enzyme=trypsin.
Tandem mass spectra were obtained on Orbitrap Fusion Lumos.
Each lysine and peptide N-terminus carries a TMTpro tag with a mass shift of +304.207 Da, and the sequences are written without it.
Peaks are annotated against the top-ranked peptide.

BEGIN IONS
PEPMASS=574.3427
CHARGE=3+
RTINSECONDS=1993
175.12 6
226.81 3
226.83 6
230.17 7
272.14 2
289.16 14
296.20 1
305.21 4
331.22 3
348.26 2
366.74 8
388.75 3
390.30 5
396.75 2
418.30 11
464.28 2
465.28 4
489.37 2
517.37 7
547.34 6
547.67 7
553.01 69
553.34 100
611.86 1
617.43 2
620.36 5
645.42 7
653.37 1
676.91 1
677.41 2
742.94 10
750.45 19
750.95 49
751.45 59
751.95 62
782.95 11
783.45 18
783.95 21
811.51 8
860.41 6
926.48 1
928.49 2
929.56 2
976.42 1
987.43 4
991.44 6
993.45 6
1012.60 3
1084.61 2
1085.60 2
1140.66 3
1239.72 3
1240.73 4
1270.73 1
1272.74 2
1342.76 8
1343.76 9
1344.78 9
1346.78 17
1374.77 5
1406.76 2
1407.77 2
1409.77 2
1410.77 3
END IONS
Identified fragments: y1 175.12, y4^2+ 396.75, y5 929.56, y5^2+ 465.28, b1 418.30, b2 517.37, b3 645.42, y6-CH4SO 1012.60, y7-CH4SO 1140.66, y8-CH4SO 1239.72, a1 390.30, a2 489.37, a3 617.43, parent-CH4SO^3+ 553.01, cleaved tag 305.21, parent-CH4SO^3+ isotope 553.34, y8-CH4SO isotope 1240.73
Best candidate: IVQM[Oxidation]HANKR
Chance of being right: 80%
Alternative assignments: IVQM[Oxidation]HAKNR (10%)
The peaks leave doubt about the order of one residue pair.
Observed mass: 1720.006 Da